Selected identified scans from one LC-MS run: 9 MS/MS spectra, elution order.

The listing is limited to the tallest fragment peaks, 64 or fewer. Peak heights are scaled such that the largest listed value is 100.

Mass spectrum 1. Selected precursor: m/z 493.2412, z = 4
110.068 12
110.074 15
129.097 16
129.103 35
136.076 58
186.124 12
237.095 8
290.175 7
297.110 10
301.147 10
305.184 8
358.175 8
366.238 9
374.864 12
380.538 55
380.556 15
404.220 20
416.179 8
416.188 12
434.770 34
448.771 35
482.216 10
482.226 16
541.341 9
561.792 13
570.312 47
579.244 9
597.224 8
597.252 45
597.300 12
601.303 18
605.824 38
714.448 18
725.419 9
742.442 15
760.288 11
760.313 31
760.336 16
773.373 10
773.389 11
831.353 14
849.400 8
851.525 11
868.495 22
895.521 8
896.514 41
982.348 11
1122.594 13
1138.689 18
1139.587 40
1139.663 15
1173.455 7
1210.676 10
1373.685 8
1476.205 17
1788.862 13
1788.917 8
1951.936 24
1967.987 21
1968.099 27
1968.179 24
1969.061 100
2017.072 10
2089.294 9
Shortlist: {"RLLRGHDQYAYDGKDY": 0.90}
Modified residues: none | Precursor error: -4.3 ppm | Protein's organism: Homo sapiens | Observed mass: 1968.936 Da
Peak labels: 110.07 -> H immonium | 136.08 -> Y immonium | 297.11 -> y2 | 380.54 -> b9 3+ | 404.22 -> b10 3+ | 416.18 -> y7 2+ | 482.23 -> y4 | 561.79 -> b9-NH3 2+ | 570.31 -> b9 2+ | 579.24 -> y5-H2O | 597.25 -> y5 | 605.82 -> b10 2+ | 760.31 -> y6 | 773.39 -> b13 2+ | 831.35 -> y7 | 1122.59 -> b9-NH3 | 1139.59 -> b9 | 1373.69 -> b11 | 1788.86 -> b15

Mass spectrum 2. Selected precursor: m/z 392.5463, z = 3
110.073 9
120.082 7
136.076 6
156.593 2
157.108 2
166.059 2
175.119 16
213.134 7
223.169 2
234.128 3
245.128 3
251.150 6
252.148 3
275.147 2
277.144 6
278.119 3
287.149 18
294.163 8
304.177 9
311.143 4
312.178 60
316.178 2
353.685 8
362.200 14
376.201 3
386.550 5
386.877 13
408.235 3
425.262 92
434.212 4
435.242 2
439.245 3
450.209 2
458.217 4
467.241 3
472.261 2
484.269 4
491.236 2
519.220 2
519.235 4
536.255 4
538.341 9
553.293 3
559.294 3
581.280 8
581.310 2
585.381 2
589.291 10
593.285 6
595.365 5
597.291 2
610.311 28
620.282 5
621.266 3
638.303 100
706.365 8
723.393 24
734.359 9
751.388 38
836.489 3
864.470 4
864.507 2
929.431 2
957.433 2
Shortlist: {"FRYNGLIHR": 0.95}
Modified residues: none | Precursor error: -16.0 ppm | Protein's organism: Homo sapiens | Observed mass: 1174.617 Da
Peak labels: 110.07 -> H immonium | 120.08 -> F immonium | 136.08 -> Y immonium | 156.59 -> y2 2+ | 157.11 -> y1-H2O | 175.12 -> y1 | 213.13 -> y3 2+ | 234.13 -> b3 2+ | 251.15 -> internal-IH | 287.15 -> b2-NH3 | 304.18 -> b2 | 311.14 -> b5-NH3 2+ | 312.18 -> y2 | 376.20 -> b6 2+ | 386.55 -> prec-H2O 3+ | 386.88 -> prec-NH3 3+ | 408.24 -> y3-NH3 | 425.26 -> y3 | 434.21 -> internal-RYN | 439.25 -> a3 | 450.21 -> b3-NH3 | 467.24 -> b3 | 491.24 -> internal-RYNG | 538.34 -> y4 | 581.28 -> b4 | 595.37 -> y5 | 610.31 -> a5 | 638.30 -> b5 | 723.39 -> a6 | 734.36 -> b6-NH3 | 751.39 -> b6 | 864.47 -> b7

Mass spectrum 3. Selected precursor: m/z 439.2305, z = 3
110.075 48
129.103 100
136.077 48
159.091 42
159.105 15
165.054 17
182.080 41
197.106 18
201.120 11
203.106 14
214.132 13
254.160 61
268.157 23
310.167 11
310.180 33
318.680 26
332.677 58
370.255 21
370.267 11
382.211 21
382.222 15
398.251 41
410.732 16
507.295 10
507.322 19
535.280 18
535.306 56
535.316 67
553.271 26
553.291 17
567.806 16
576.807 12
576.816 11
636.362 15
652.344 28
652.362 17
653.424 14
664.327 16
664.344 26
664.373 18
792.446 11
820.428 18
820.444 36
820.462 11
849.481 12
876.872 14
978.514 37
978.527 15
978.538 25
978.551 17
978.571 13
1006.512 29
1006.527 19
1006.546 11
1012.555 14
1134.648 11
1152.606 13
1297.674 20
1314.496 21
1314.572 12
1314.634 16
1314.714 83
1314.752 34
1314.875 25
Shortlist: {"GRLAHEVGWKY": 0.98}
Modified residues: none | Precursor error: -10.3 ppm | Protein's organism: Homo sapiens | Observed mass: 1314.670 Da
Peak labels: 136.08 -> Y immonium | 159.09 -> W immonium | 182.08 -> y1 | 197.11 -> b2-NH3 | 214.13 -> b2 | 268.16 -> b5 2+ | 310.18 -> y2 | 332.68 -> b6 2+ | 370.26 -> a4 | 382.21 -> b7 2+ | 398.25 -> b4 | 410.73 -> b8 2+ | 535.31 -> b5 | 553.27 -> y4 | 567.81 -> b10 2+ | 652.34 -> y5 | 664.34 -> b6 | 792.45 -> a8 | 820.44 -> b8 | 978.53 -> a9 | 1006.53 -> b9

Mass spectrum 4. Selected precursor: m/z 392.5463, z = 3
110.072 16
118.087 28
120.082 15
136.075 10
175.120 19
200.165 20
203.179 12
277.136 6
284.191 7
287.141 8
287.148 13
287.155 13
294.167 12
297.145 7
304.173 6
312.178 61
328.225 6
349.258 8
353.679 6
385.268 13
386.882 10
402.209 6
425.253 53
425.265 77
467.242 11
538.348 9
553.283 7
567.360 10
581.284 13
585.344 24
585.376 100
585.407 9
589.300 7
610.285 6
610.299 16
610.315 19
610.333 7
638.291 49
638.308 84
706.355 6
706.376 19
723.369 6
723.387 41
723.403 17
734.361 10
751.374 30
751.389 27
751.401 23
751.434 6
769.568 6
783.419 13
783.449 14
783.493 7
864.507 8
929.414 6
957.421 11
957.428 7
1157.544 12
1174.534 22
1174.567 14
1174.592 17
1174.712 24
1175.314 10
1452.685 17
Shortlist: {"FRYNGLIHR": 0.99}
Modified residues: none | Precursor error: -16.0 ppm | Protein's organism: Homo sapiens | Observed mass: 1174.617 Da
Peak labels: 110.07 -> H immonium | 120.08 -> F immonium | 136.08 -> Y immonium | 175.12 -> y1 | 287.15 -> b2-NH3 | 294.17 -> y2-H2O | 304.17 -> b2 | 312.18 -> y2 | 386.88 -> prec-NH3 3+ | 425.27 -> y3 | 467.24 -> b3 | 538.35 -> y4 | 581.28 -> b4 | 610.32 -> a5 | 638.31 -> b5 | 734.36 -> b6-NH3 | 751.39 -> b6

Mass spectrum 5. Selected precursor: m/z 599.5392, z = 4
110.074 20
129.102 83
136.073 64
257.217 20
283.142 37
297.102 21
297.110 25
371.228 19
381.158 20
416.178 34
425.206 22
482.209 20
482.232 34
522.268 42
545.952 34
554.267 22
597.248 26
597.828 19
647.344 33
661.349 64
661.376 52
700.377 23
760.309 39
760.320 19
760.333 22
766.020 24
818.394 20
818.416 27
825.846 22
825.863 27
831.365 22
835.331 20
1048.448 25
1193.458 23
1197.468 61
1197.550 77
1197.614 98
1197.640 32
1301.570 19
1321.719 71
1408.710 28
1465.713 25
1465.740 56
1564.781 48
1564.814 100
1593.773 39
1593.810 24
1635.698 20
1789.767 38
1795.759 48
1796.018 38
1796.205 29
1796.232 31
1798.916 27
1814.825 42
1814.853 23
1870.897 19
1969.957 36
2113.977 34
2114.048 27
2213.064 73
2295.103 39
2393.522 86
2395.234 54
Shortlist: {"VGPDGRLLRGHDQYAYDGKDY": 0.90}
Modified residues: none | Precursor error: -3.2 ppm | Protein's organism: Homo sapiens | Observed mass: 2394.128 Da
Peak labels: 110.07 -> H immonium | 129.10 -> a2 | 136.07 -> Y immonium | 283.14 -> b6-NH3 2+ | 297.11 -> y2 | 416.18 -> y7 2+ | 425.21 -> y3 | 482.23 -> y4 | 522.27 -> b14 3+ | 545.95 -> b15 3+ | 597.25 -> y5 | 760.32 -> y6 | 766.02 -> y20 3+ | 818.42 -> b15 2+ | 831.37 -> y7 | 1564.81 -> b14 | 1798.92 -> b16 | 1969.96 -> y16

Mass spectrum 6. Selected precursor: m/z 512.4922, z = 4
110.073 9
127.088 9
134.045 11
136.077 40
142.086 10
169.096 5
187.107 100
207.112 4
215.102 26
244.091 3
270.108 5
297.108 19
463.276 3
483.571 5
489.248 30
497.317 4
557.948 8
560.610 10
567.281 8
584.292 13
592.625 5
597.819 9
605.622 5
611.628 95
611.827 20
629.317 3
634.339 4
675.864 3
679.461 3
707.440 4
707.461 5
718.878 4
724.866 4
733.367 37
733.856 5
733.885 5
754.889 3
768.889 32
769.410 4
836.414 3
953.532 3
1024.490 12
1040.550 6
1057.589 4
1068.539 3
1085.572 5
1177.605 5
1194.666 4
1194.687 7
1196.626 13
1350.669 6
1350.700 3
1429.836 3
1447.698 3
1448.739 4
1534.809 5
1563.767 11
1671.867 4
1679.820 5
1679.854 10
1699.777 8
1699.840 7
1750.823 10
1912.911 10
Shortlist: {"DVGPDGRLLRGHDQYAYD": 0.90}
Modified residues: none | Precursor error: -7.7 ppm | Protein's organism: Homo sapiens | Observed mass: 2045.940 Da
Peak labels: 110.07 -> H immonium | 134.05 -> y1 | 136.08 -> Y immonium | 187.11 -> a2 | 215.10 -> b2 | 244.09 -> internal-DQ | 270.11 -> internal-GPD | 297.11 -> y2 | 560.61 -> b15 3+ | 584.29 -> b16 3+ | 592.63 -> y15 3+ | 611.63 -> y16 3+ | 1563.77 -> y13 | 1679.82 -> b15

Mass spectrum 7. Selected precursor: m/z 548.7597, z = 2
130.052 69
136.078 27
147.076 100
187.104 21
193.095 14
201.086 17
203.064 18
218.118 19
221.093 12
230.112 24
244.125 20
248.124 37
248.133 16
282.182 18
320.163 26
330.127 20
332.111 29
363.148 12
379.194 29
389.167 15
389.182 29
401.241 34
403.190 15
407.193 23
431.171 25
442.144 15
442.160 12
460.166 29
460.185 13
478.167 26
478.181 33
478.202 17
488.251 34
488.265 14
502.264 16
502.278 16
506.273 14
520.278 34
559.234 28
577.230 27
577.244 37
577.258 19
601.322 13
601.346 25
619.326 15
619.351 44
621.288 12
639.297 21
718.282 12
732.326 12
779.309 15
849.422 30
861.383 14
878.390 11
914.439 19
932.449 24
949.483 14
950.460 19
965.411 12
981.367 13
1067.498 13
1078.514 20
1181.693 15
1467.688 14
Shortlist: {"ISVGYVDDTQ": 0.95}
Modified residues: none | Precursor error: -3.3 ppm | Observed mass: 1095.505 Da
Peak labels: 130.05 -> y1-NH3 | 136.08 -> Y immonium | 147.08 -> y1 | 221.09 -> internal-GY | 230.11 -> y2-H2O | 248.12 -> y2 | 282.18 -> b3-H2O | 320.16 -> internal-VGY | 330.13 -> internal-VDD | 332.11 -> internal-DDT | 363.15 -> y3 | 407.19 -> internal-SVGY | 460.17 -> y4-H2O | 478.18 -> y4 | 502.26 -> b5-H2O | 520.28 -> b5 | 559.23 -> y5-H2O | 577.24 -> y5 | 601.35 -> b6-H2O | 619.35 -> b6 | 779.31 -> y7-H2O | 878.39 -> y8-H2O | 932.45 -> b9-H2O | 950.46 -> b9 | 965.41 -> y9-H2O

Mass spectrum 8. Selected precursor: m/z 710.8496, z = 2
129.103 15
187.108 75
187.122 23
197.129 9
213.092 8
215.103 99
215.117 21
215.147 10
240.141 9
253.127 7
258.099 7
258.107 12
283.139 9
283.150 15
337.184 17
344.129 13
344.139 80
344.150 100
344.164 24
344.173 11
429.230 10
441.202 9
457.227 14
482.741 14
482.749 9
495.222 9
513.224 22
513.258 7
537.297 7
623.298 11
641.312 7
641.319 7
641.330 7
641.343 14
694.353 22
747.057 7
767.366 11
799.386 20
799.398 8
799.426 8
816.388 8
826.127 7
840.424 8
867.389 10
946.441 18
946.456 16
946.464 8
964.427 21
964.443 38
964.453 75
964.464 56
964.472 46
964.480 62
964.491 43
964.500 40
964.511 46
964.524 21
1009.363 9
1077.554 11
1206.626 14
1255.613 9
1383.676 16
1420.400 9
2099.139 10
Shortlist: {"DVEIPANTEKASF": 0.90}
Modified residues: none | Precursor error: -2.5 ppm | Protein's organism: Homo sapiens | Observed mass: 1419.685 Da
Peak labels: 187.11 -> a2 | 215.10 -> b2 | 283.14 -> internal-PAN | 344.15 -> b3 | 457.23 -> b4 | 482.74 -> y9 2+ | 641.33 -> internal-PANTEK | 840.42 -> b8 | 946.46 -> y9-H2O | 964.47 -> y9 | 1077.55 -> y10 | 1255.61 -> b12

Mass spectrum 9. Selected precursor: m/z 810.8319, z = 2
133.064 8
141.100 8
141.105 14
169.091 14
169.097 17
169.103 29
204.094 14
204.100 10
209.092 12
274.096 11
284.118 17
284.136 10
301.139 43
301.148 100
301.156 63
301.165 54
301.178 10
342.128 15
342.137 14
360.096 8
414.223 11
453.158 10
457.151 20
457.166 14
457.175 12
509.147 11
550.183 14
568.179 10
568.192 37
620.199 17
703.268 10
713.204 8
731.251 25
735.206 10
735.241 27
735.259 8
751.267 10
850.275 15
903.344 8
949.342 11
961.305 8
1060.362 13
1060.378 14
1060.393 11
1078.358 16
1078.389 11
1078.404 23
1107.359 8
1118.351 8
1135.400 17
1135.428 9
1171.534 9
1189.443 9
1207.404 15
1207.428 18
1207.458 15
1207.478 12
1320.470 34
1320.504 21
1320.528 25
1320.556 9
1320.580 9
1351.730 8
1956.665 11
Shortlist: {"EPEDDYDDVEIPAN": 0.90}
Modified residues: none | Precursor error: +1.1 ppm | Protein's organism: Homo sapiens | Observed mass: 1619.649 Da
Peak labels: 204.10 -> y2 | 209.09 -> b2-H2O | 301.15 -> y3 | 342.13 -> internal-PED | 453.16 -> b4-H2O | 568.19 -> b5-H2O | 731.25 -> b6-H2O | 961.31 -> b8-H2O | 1060.38 -> b9-H2O | 1078.39 -> b9 | 1207.43 -> b10 | 1320.50 -> b11

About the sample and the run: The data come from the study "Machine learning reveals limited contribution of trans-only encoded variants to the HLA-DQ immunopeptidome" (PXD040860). Species of origin: Homo sapiens. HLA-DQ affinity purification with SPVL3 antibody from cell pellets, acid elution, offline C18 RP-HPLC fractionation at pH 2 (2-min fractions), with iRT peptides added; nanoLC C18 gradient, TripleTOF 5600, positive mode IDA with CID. Conditions of this sample: run type: fraction series; strain: IHW09004; material: HLA-homozygous B lymphoblastoid cells; medium: RPMI with 15% fetal bovine serum and sodium pyruvate; extract: HLA-DQ-bound peptides (SPVL3 antibody affinity eluate); fraction: RP-HPLC fraction 19. Undigested sample; no protease applied. The instrument used was TripleTOF 5600.